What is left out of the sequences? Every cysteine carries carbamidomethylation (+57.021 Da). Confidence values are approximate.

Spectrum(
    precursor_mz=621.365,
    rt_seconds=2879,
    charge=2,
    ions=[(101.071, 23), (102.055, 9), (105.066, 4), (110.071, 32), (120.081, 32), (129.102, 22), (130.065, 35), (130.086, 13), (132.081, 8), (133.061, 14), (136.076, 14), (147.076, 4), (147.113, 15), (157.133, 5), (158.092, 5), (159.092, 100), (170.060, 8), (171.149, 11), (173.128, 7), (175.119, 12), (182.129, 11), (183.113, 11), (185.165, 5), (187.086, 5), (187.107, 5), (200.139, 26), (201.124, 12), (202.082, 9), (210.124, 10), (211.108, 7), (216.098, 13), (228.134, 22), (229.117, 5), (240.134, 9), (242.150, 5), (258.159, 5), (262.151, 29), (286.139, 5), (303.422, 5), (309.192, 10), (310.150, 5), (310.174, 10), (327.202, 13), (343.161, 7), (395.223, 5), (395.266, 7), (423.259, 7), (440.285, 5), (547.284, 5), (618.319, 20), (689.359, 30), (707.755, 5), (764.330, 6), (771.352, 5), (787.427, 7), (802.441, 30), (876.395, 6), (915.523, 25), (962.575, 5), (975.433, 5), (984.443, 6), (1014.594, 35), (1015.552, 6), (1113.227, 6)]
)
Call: QVVILAAGLDSR [very strong]
PTMs: none; Calculated monoisotopic mass: 1240.7139 Da; Matched intensity: 40%; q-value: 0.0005; Neutral mass: 1240.715 Da
Labelled peaks: {"101.071": "a1", "158.092": "y1-NH3", "175.119": "y1", "200.139": "a2", "210.124": "b2-H2O", "211.108": "b2-NH3", "228.134": "b2", "242.150": "int AGL", "262.151": "y2", "286.139": "int GLD", "309.192": "b3-H2O", "310.174": "b3-NH3", "327.202": "b3", "423.259": "b4-NH3", "440.285": "b4", "547.284": "y5", "618.319": "y6", "689.359": "y7", "802.441": "y8", "915.523": "y9", "962.575": "b10-H2O", "1014.594": "y10"}

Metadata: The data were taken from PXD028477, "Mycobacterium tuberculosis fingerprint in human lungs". Organisms in this study: Homo sapiens and Mycobacterium tuberculosis H37Rv. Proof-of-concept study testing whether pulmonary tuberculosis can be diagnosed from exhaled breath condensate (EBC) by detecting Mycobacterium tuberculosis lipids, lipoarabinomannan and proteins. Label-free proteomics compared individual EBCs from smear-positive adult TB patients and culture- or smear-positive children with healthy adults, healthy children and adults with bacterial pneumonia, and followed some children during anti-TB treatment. Enzymatic digestion was performed using trypsin. Recorded on Q Exactive HF-X.